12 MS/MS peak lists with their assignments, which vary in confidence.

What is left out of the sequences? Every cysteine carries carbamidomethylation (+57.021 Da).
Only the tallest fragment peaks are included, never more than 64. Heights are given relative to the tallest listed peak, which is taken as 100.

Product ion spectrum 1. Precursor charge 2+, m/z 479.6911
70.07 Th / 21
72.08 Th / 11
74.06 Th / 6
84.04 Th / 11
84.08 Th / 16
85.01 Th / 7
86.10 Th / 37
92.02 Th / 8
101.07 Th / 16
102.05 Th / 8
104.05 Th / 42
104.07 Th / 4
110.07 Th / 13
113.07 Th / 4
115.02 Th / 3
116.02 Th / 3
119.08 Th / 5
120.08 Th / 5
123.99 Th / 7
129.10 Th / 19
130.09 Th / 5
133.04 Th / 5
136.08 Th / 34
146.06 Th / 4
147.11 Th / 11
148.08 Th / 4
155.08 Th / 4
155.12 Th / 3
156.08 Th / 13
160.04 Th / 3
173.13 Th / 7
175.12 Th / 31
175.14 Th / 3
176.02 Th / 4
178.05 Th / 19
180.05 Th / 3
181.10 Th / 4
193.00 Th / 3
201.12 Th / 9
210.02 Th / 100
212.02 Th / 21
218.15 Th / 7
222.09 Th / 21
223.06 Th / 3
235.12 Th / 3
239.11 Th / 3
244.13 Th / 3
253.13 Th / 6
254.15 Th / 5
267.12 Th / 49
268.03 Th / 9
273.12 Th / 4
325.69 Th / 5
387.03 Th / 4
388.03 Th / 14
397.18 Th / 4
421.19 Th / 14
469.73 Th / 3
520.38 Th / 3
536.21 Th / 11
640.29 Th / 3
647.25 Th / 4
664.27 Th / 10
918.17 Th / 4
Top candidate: MYQDMDR (confidence 75%)
Peaks accounted for: 84.04 imm Q-NH3, 101.07 imm Q, 104.05 imm M, 136.08 imm Y, 175.12 y1, 267.12 a2, 273.12 y2-NH3, 421.19 y3, 536.21 y4, 647.25 y5-NH3, 664.27 y5

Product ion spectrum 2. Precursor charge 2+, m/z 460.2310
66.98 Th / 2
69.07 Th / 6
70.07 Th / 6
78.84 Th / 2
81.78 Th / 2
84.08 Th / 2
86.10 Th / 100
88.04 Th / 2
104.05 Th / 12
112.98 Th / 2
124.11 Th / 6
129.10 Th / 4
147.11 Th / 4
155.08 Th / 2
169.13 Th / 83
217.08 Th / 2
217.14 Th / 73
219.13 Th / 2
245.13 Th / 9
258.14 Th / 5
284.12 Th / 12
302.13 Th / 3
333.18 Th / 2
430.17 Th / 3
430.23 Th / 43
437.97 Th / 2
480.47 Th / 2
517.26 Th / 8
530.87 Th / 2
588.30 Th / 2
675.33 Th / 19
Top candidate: IMSASPGEK (confidence 50%); alternatively LMSASPGEK (confidence 50%)
Leucine and isoleucine cannot be told apart here.
Peaks accounted for for the leading candidate: 70.07 imm P, 84.08 imm K-NH3, 86.10 imm L/I, 104.05 imm M, 129.10 y1-H2O, 147.11 y1, 155.08 PG internal, 217.14 a2, 245.13 b2, 258.14 y2-H2O, 284.12 PGE internal, 333.18 y3, 430.23 y4, 517.26 y5, 588.30 y6, 675.33 y7

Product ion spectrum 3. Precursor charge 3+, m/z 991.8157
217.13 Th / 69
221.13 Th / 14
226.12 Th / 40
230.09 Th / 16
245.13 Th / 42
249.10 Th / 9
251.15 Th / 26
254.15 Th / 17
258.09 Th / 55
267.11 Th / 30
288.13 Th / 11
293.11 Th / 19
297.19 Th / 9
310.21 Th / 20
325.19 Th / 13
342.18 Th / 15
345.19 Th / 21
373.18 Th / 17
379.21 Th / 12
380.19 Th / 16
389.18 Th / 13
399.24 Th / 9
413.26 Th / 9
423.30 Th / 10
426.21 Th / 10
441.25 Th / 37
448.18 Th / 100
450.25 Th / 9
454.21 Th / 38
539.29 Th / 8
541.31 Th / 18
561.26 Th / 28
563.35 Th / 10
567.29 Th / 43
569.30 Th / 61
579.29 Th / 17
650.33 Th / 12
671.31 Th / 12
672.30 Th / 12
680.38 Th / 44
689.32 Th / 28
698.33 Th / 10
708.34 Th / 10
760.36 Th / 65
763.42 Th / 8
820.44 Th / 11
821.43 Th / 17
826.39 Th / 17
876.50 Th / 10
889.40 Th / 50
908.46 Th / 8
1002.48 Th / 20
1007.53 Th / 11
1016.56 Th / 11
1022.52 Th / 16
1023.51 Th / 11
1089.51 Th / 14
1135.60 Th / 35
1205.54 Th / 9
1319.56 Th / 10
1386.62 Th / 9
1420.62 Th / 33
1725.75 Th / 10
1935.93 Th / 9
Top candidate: GAPFPVPCPVLLGTFTDDSLEAQLHEY (confidence 99%)
Elemental formula: C136H201N31O42S
Monoisotopic mass: 2972.4266 Da
From protein: Inactive serine/threonine-protein kinase TEX14 (Tex14, Q7M6U3)
Location: 4-30
Order not shown by the fragments: G1-P3, P5-V6, P7-C8, P9-L11, G13-F15, H25-Y27
Peaks accounted for: 217.13 PF-CO internal, 226.12 b3, 230.09 PC-CO internal, 245.13 PF internal, 249.10 HE-H2O internal, 251.15 LH internal, 258.09 PC internal, 267.11 HE internal, 293.11 y2-H2O, 310.21 PVL internal, 342.18 PFP internal, 345.19 a4, 373.18 b4, 379.21 QLH internal, 380.19 LHE internal, 423.30 PVLL internal, 441.25 PFPV internal, 448.18 y3, 454.21 PVPC internal, 541.31 a6, 561.26 y4, 567.29 PCPVL internal, 569.30 b6, 650.33 PVPCPV internal, 671.31 y5-H2O, 672.30 y5-NH3, 680.38 PCPVLL internal, 689.32 y5, 698.33 PFPVPC internal, 760.36 y6, 826.39 b8, 889.40 y7, 1002.48 y8, 1089.51 y9, 1135.60 b11, 1319.56 y11, 1420.62 y12, 1725.75 y15

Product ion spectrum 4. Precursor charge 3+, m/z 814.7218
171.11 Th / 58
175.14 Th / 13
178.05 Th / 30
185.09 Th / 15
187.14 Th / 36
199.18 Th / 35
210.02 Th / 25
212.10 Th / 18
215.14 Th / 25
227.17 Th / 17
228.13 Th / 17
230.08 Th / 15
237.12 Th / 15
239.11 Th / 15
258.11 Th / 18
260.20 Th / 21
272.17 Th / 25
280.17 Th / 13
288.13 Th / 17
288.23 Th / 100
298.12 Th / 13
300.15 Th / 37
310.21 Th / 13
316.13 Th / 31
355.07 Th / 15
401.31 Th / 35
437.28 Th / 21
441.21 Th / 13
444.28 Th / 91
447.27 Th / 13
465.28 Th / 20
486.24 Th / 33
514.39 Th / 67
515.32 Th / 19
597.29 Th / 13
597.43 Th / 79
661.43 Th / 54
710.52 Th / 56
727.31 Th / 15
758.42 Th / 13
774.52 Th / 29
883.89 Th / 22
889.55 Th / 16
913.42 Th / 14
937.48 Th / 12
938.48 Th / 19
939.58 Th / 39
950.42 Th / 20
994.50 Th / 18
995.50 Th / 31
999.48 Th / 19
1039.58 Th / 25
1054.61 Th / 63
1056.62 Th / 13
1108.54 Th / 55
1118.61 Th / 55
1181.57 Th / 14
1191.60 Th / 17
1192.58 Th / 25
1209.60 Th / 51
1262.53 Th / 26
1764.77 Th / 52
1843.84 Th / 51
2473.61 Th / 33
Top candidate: GLEWIGEINPDSSTINYAPSLK with a calcium ion in place of two protons (+37.947 Da); the site is not settled (confidence 40%)
Peaks accounted for: 171.11 b2, 260.20 y2, 300.15 b3, 444.28 y4, 486.24 b4, 515.32 y5, 913.42 y17-H2O++, 1262.53 b11, 1764.77 b16, 1843.84 y17

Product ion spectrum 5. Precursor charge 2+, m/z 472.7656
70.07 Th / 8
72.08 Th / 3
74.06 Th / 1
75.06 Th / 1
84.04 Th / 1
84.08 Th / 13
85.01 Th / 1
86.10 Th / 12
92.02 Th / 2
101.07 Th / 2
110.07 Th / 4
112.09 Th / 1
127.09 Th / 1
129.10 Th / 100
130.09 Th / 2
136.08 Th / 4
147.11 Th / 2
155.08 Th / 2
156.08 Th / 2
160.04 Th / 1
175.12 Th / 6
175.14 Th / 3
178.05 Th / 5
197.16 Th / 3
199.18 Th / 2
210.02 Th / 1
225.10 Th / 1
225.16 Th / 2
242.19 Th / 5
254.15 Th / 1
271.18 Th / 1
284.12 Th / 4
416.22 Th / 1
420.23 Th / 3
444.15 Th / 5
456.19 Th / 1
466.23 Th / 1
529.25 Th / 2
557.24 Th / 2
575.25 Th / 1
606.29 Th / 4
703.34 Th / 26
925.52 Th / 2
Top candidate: LKPGECLK (confidence 99%)
Elemental formula: C41H73N11O12S
Monoisotopic mass: 943.5161 Da
From protein: Galectin-1 (Lgals1, P16045)
Location: 12-19
Order not shown by the fragments: G4-E5, C6-L7
Peaks accounted for: 70.07 imm P, 84.04 imm E-H2O, 84.08 imm K-NH3, 86.10 imm L/I, 129.10 y1-H2O, 130.09 y1-NH3, 147.11 y1, 225.16 b2-NH3, 242.19 b2, 254.15 b5-H2O++, 284.12 PGE internal, 416.22 y7++, 420.23 y3, 444.15 PGEC internal, 557.24 PGECL internal, 606.29 y5, 703.34 y6

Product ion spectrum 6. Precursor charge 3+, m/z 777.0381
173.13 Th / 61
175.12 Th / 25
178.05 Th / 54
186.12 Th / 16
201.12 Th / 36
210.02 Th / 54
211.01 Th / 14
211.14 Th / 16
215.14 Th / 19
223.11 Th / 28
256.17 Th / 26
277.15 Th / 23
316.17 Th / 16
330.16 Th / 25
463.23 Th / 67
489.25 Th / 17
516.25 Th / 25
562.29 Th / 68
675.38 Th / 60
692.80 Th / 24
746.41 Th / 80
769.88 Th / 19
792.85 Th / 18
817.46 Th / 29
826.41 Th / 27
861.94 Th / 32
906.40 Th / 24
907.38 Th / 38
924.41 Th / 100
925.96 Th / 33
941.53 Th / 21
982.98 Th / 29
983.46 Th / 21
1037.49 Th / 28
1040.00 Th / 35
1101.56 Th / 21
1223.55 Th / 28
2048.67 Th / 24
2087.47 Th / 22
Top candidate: YSNNGAALAELEEQAALVGSGSR plus a sodium ion in place of a proton (+21.982 Da), site not determined (confidence 90%)
From protein: A-kinase anchor protein 4 (Akap4, Q60662)
Location: 713-735
Peaks accounted for: 175.12 y1, 223.11 a2, 256.17 AAL internal, 463.23 y5, 562.29 y6, 675.38 y7, 746.41 y8, 769.88 y15++, 817.46 y9, 826.41 y16++, 861.94 y17++, 925.96 y19++, 982.98 y20++, 1040.00 y21++

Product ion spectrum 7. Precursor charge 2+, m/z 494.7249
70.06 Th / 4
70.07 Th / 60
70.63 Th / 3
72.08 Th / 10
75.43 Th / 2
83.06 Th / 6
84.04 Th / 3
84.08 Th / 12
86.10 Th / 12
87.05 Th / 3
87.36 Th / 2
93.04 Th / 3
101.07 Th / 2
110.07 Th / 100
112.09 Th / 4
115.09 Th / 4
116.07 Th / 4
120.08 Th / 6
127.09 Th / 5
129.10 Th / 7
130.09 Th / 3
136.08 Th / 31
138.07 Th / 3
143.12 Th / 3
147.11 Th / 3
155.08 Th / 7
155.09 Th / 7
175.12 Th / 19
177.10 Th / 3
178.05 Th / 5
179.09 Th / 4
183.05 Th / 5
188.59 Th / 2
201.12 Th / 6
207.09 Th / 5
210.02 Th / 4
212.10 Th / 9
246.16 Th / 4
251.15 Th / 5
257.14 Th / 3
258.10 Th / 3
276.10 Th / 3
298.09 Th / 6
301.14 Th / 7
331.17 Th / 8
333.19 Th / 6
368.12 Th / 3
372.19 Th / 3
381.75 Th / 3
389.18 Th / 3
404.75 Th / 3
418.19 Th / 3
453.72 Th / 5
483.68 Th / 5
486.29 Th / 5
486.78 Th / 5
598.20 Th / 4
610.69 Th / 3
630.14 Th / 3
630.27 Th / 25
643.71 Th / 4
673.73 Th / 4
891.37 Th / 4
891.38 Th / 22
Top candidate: PGGFHCSAR (confidence 99%)
Elemental formula: C41H61N15O12S
Monoisotopic mass: 987.4345 Da
From protein: Progranulin (Grn, P28798)
Location: 556-564
Order not shown by the fragments: H5-C6
Peaks accounted for: 70.07 imm P, 110.07 imm H, 112.09 imm R-NH3, 120.08 imm F, 127.09 a2, 155.08 b2, 175.12 y1, 212.10 b3, 246.16 y2, 298.09 HC internal, 333.19 y3, 389.18 y6++, 630.27 y5, 891.38 y8

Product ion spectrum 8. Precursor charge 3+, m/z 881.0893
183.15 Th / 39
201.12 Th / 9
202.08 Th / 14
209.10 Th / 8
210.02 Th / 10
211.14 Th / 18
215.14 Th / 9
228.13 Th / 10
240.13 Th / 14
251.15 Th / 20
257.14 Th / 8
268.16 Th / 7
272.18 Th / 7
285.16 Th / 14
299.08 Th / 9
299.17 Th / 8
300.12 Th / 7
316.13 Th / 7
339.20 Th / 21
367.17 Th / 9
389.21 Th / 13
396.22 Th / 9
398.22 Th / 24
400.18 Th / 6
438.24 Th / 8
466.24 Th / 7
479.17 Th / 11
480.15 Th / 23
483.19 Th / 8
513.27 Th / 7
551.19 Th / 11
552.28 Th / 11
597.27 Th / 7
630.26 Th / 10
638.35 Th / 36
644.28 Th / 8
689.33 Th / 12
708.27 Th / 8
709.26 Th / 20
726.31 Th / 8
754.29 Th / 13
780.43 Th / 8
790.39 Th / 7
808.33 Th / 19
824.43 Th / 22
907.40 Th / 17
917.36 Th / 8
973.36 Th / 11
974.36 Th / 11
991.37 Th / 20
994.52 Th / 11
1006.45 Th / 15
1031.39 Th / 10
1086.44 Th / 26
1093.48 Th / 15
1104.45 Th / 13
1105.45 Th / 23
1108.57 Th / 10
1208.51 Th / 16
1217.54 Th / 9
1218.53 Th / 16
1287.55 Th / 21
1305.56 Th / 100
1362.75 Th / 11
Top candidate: PIQGLEWIGNIDPSDSETHYNQK (confidence 99%)
Elemental formula: C116H173N31O40
Monoisotopic mass: 2640.2456 Da
Order not shown by the fragments: P1-I2, L5-E6, I8-G9, I11-D12, S14-D15, S16-E17, N21-K23
Peaks accounted for: 183.15 a2, 211.14 b2, 228.13 NI internal, 285.16 IGN internal, 299.17 IQG internal, 300.12 DPS internal, 316.13 EW internal, 339.20 b3, 389.21 y3, 396.22 b4, 400.18 GNID internal, 552.28 y4, 638.35 b6, 644.28 y11-H2O++, 689.33 y5, 790.39 y6, 824.43 b7, 994.52 b9, 1006.45 y8, 1104.45 y9-NH3, 1108.57 b10, 1208.51 y10, 1287.55 y11-H2O, 1305.56 y11

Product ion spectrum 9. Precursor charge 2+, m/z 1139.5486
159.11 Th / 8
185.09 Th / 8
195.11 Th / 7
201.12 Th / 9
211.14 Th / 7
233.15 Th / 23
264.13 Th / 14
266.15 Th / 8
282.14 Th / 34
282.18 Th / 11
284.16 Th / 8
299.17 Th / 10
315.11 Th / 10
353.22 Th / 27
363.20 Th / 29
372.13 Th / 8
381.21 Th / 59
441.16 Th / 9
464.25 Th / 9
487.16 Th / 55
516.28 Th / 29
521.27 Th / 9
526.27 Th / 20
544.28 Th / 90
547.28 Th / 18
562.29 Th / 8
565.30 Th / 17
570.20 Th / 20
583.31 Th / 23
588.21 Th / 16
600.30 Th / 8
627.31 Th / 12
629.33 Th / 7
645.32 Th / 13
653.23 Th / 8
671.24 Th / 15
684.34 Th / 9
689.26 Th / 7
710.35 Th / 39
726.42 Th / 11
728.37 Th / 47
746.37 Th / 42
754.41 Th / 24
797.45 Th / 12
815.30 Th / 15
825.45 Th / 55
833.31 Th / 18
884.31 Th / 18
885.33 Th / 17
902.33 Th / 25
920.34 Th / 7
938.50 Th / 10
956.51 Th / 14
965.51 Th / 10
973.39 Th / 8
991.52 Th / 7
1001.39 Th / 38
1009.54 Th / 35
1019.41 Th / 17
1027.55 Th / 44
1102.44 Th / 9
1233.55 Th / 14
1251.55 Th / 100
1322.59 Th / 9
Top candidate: TTPPSVYPLAPGCGDTTGSSVTL (confidence 60%)
Peaks accounted for: 185.09 b2-H2O, 233.15 y2, 282.14 b3-H2O, 282.18 PLA internal, 372.13 PGCG internal, 381.21 PPSV internal, 487.16 PGCGD internal, 544.28 PPSVY internal, 565.30 b6-H2O, 583.31 b6, 588.21 PGCGDT internal, 728.37 b7-H2O, 746.37 b7, 938.50 b9-H2O, 956.51 b9, 1009.54 b10-H2O, 1027.55 b10, 1233.55 y13-H2O, 1251.55 y13, 1322.59 y14

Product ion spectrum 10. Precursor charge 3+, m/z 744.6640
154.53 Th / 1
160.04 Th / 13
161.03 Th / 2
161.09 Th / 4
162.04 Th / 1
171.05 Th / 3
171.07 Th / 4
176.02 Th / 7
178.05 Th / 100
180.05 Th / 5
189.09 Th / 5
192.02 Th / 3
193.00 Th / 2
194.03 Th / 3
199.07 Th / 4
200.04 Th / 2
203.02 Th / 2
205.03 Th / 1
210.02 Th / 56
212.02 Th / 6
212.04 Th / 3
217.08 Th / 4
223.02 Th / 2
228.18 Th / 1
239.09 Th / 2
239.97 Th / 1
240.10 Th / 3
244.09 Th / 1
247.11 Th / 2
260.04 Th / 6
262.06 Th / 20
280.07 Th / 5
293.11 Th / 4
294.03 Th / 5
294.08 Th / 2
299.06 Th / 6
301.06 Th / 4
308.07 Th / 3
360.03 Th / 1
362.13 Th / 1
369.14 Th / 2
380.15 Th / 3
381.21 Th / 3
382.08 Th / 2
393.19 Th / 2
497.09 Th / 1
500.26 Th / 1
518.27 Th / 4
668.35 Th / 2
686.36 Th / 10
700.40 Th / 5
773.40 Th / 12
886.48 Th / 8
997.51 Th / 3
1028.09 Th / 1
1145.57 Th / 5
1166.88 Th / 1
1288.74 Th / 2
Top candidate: STSEYESSSEMQLSPAHSFK (confidence 90%)
Elemental formula: C94H142N24O37S
Monoisotopic mass: 2230.9688 Da
From protein: Acrosomal protein KIAA1210 (Kiaa1210, E9Q0C6)
Location: 517-536
Order not shown by the fragments: S1-T2, S3-E10, M11-Q12, P15-A16, S18-K20
Peaks accounted for: 161.09 a2, 171.07 b2-H2O, 189.09 b2, 381.21 y3, 500.26 y4-H2O, 518.27 y4, 668.35 y6-H2O, 686.36 y6, 773.40 y7, 886.48 y8, 997.51 y9-NH3, 1145.57 y10

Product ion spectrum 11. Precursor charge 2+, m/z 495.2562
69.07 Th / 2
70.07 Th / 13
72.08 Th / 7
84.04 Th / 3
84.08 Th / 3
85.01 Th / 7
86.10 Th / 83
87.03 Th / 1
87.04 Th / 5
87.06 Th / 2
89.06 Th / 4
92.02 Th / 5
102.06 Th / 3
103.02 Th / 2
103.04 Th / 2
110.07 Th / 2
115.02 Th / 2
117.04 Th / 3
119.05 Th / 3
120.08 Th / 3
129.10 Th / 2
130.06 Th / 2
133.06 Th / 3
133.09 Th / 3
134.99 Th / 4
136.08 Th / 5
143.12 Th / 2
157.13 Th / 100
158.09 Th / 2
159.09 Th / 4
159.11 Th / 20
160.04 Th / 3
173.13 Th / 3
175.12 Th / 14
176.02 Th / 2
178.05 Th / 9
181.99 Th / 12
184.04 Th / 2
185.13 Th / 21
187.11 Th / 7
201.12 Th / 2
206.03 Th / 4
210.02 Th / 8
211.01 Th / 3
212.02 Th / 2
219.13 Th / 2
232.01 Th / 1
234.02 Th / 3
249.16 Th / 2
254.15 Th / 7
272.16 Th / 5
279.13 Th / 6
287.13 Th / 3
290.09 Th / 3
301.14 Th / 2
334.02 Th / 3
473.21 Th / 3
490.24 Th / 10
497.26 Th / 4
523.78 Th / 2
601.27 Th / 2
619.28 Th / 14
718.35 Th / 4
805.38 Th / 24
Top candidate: AISVEWER (confidence 99%)
Elemental formula: C44H68N12O14
Monoisotopic mass: 988.4978 Da
Order not shown by the fragments: A1-I2, W6-E7
Peaks accounted for: 72.08 imm V, 84.04 imm E-H2O, 86.10 imm L/I, 102.06 imm E, 157.13 a2, 158.09 y1-NH3, 159.09 imm W, 159.11 SV-CO internal, 173.13 IS-CO internal, 175.12 y1, 185.13 b2, 187.11 SV internal, 201.12 IS internal, 254.15 b3-H2O, 272.16 b3, 287.13 y2-NH3, 301.14 y4-H2O++, 473.21 y3-NH3, 490.24 y3, 601.27 y4-H2O, 619.28 y4, 718.35 y5, 805.38 y6

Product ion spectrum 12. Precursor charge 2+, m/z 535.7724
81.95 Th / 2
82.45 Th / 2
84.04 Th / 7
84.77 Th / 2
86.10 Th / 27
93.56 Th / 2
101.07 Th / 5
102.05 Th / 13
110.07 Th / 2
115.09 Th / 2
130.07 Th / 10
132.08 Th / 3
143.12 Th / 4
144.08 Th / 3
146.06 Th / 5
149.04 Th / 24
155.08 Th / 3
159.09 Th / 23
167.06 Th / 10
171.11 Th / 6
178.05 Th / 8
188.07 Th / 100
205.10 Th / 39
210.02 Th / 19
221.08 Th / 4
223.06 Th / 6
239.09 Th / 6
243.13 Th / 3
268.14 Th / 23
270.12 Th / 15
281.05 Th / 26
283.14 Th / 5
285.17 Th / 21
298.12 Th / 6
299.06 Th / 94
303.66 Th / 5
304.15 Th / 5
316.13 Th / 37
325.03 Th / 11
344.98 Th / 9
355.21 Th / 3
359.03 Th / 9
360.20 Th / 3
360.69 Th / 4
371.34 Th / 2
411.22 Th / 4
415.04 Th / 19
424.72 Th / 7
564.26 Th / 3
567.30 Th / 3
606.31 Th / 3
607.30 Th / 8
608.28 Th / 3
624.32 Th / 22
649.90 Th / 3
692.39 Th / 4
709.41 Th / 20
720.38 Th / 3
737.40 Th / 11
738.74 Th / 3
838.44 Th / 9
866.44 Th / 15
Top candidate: QRPGQGLEW (confidence 99%)
Elemental formula: C47H71N15O14
Monoisotopic mass: 1069.5305 Da
Order not shown by the fragments: Q1-R2, P3-Q5
Peaks accounted for: 84.04 imm E-H2O, 86.10 imm L/I, 101.07 a1, 102.05 imm E, 159.09 imm W, 205.10 y1, 268.14 b2-NH3, 283.14 PGQ internal, 285.17 b2, 303.66 b6-H2O++, 304.15 b6-NH3++, 316.13 y2-H2O, 360.20 b7-H2O++, 360.69 b7-NH3++, 424.72 b8-H2O++, 567.30 b5, 606.31 b6-H2O, 607.30 b6-NH3, 624.32 b6, 709.41 a7, 720.38 b7-NH3, 737.40 b7, 866.44 b8

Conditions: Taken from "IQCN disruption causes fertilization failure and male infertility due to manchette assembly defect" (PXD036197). The sample originates from Mus musculus. The study examines how loss of the IQ-motif protein IQCN causes sperm head defects and fertilization failure. Calmodulin was immunoprecipitated from testes of wild-type and Iqcn knockout mice (two per group) and co-precipitated proteins were quantified label-free by LC-MS to find calmodulin-binding proteins altered by IQCN loss. The proteins were cleaved with trypsin. Measurements were performed with Q Exactive HF as the instrument. Note that fragments of known charge are reported as if singly charged.